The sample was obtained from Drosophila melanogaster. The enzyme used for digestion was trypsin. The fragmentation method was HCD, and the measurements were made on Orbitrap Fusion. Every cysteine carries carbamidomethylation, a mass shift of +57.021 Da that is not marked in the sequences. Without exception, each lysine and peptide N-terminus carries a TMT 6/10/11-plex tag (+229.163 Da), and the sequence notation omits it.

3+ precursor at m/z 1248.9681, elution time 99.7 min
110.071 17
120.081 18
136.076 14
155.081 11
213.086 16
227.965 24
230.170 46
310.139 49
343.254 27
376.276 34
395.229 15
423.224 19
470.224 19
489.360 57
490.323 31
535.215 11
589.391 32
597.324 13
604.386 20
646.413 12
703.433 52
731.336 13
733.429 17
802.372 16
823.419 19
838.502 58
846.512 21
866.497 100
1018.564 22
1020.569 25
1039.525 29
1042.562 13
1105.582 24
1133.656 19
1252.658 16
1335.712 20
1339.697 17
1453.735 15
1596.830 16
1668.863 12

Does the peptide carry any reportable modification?
No modification to report.

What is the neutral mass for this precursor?
The expression (m/z − 1.00728) × 3 evaluates to 3743.882 Da.

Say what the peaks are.
376.276: y1 +K; 489.360: y2 +L; 604.386: y3 +D; 733.429: y4 +E; 846.512: y5 +I; 1018.564: y7 +GD; 1252.658: y9 +FS; 1339.697: y10 +S; 1453.735: y11 +N; 1039.525: y17++; 343.254: b1 +L; 490.323: b2 +F; 589.391: b3 +V; 646.413: b4 +G; 703.433: b5 +G; 866.497: b6 +Y; 1020.569: b8 +PG; 1133.656: b9 +I; 1335.712: b11 +SD; 1596.830: b13 +FN; 838.502: a6; 155.081: int(PG); 213.086: int(PD); 310.139: int(PPD); 423.224: int(PPDL); 470.224: int(PGISD); 120.081: imm. F; 136.076: imm. Y; 230.170: intact tag

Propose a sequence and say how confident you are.
LFVGGYPGISDFNAPPDLTTNSFSGDIEDLK [very strong, 99%]

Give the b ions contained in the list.
b1, b2, b3, b4, b5, b6, b8, b9, b11 and b13.